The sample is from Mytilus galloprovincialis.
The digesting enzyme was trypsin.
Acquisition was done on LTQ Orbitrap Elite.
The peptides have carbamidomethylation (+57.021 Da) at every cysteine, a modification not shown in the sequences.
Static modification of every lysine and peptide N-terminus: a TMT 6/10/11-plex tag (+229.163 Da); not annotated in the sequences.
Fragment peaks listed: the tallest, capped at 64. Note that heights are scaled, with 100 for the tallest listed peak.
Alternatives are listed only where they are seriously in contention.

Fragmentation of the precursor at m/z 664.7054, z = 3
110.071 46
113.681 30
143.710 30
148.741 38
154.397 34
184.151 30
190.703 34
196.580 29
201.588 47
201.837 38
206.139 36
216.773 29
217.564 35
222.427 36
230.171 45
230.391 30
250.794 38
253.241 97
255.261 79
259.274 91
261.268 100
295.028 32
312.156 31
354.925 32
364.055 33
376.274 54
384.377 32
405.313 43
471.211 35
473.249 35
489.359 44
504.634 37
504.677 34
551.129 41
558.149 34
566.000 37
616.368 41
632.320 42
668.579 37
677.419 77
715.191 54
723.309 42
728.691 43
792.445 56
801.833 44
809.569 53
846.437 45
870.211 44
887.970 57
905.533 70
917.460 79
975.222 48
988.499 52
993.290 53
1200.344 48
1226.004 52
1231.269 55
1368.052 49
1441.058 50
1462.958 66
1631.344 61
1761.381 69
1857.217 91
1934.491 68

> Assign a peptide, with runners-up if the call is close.
GLTNCAAAVLDGMIK (very strong, 99%)

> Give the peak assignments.
b7 (917.460), y4 (677.419), y6 (905.533), y5 (792.445), y1 (376.274), b8 (988.499), whole tag (230.171), b6 (846.437), y2 (489.359)

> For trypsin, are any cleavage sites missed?
No site was missed.

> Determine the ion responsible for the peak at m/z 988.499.
The peak at m/z 988.499 comes from b8, that is, the first 8 residues (GLTNCAAA), charge 1+.

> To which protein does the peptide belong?
NADP-dependent 3-hydroxy acid dehydrogenase YdfG (MGAL_10B056179, A0A8B6D7F9), residues 120 to 134 (other genes whose proteins hold it: 1).

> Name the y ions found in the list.
y1, y2, y4, y5 and y6.